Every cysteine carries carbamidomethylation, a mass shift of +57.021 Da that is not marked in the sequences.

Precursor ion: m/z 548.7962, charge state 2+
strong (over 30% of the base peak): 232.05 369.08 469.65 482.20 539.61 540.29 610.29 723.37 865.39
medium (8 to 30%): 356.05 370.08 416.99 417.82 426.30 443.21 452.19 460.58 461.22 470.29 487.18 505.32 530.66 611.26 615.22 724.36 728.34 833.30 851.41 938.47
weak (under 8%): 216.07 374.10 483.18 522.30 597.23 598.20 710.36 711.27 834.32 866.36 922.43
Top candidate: SASQLQIHGR, secure, 99%
Modified residues: none; Calculated monoisotopic mass: 1095.5785 Da; Mass error: -0.6 ppm; Explained intensity: 75%; Cleavages seen: 9 of 9; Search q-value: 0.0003; Residues whose order the peaks leave open: none
Peak labels: 232.05 = y2, 369.08 = y3, 482.20 = y4, 610.29 = y5, 723.37 = y6, 851.41 = y7, 426.30 = y7^2, 938.47 = y8, 469.65 = y8^2, 505.32 = y9^2, 374.10 = b4, 487.18 = b5, 615.22 = b6, 728.34 = b7, 865.39 = b8, 922.43 = b9, 356.05 = b4-H2O, 597.23 = b6-H2O, 710.36 = b7-H2O, 539.61 = parent-H2O^2, 370.08 = y3 M+1, 483.18 = y4 M+1, 611.26 = y5 M+1, 724.36 = y6 M+1, 866.36 = b8 M+1

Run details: Sample conditions: run type: standard; material: synthetic tryptic peptide pool. Fragmentation was carried out by CID, with Orbitrap Fusion ETD as the instrument. Fragment tolerance: 0.5 m/z. The peptides are synthetic standards.